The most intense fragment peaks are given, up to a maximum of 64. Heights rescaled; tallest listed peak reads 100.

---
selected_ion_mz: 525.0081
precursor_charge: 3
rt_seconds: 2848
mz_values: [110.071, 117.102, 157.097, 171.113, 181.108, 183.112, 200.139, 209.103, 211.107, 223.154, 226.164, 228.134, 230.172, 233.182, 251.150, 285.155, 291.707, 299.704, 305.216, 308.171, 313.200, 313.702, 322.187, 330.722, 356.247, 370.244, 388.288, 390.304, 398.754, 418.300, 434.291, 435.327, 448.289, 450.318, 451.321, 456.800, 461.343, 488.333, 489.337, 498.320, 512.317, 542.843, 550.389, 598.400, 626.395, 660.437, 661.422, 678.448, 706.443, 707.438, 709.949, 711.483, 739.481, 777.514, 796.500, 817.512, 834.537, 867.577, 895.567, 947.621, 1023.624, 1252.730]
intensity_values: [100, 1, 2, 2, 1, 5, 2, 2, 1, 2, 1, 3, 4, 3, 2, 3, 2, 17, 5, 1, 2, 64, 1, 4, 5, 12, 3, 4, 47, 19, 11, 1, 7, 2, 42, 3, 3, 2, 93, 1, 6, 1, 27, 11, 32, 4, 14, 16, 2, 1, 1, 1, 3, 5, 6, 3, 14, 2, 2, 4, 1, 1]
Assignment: (tmtpro)-LAHLGVQVK(tmtpro)
Confidence in the match: confident
Intensity explained: 91%
Bond coverage: 8 of 8
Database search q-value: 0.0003
Protein: Dolichyl-diphosphooligosaccharide--protein glycosyltransferase subunit 1 (RPN1, P04843)
Residues: 81-89
Order not shown by the fragments: none
Ion assignments:
110.071,imm. H
157.097,int. GV
171.113,int. LG
181.108,int. AH-CO
200.139,int. VQ-CO
209.103,int. AH
223.154,int. HL-CO
226.164,y1++
228.134,int. VQ
251.150,int. HL
285.155,int. GVQ
305.216,intact tag
308.171,int. HLG
313.702,b3++
322.187,int. AHL
370.244,b4++
390.304,a1
398.754,b5++
418.300,b1
434.291,y1-NH3
448.289,b6++
451.321,y1
461.343,a2
489.337,b2
512.317,b7++
542.843,y7++
550.389,y2
598.400,a3
626.395,b3
660.437,y3-H2O
661.422,y3-NH3
678.448,y3
711.483,a4
739.481,b4
777.514,y4
796.500,b5
817.512,y5-NH3
834.537,y5
867.577,a6
895.567,b6
947.621,y6
1023.624,b7

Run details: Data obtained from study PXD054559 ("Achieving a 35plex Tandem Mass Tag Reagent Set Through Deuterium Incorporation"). Material from Homo sapiens was analysed. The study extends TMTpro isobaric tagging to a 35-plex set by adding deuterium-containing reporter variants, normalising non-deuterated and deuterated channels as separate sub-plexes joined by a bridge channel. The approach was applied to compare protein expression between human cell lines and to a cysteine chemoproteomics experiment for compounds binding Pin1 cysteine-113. Recorded for this sample: material: cells. Proteolysis was carried out with trypsin. Note that fragmentation was by HCD.